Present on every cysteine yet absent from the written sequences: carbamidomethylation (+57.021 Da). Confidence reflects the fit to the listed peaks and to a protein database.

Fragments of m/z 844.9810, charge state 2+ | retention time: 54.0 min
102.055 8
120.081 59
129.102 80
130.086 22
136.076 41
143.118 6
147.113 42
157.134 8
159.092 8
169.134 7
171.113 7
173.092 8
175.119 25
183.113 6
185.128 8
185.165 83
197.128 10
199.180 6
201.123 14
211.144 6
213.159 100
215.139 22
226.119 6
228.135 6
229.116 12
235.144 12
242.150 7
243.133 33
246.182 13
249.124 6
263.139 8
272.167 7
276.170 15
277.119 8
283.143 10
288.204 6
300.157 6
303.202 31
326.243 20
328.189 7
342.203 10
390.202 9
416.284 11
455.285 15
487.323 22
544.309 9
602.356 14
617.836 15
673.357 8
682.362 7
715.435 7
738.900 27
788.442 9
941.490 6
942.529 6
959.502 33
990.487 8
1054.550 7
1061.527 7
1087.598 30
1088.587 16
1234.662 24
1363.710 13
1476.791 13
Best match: QLDNYVKILEGLGVK
Match confidence: 0.99
Modified residues: none
Calculated mass: 1687.9509 Da
Mass error: -2.0 ppm
Explained intensity: 29%
Bonds covered: 7 of 14
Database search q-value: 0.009
Measured neutral mass: 1687.947 Da
Residues whose order the peaks leave open: Q1-L2, D3-I8, E10-G11
Peak annotations:
mz,ion
147.113,y1
246.182,y2
303.202,y3
416.284,y4
602.356,y6
715.435,y7
242.150,b2
1087.598,b9
544.309,b9^2
129.102,y1-H2O
130.086,y1-NH3
228.135,int(GLG)
300.157,int(LEG)
102.055,immonium E
136.076,immonium Y

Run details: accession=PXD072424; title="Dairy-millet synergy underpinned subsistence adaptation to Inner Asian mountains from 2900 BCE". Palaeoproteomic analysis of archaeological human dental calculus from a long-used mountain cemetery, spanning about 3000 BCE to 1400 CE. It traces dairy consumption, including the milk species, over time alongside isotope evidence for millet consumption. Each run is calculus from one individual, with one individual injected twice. Conditions of this sample: organism: Homo sapiens; material: dental calculus; extract: EDTA demineralization, FASP tryptic digest. Proteins were subjected to digestion with trypsin. Instrument: Q Exactive HF.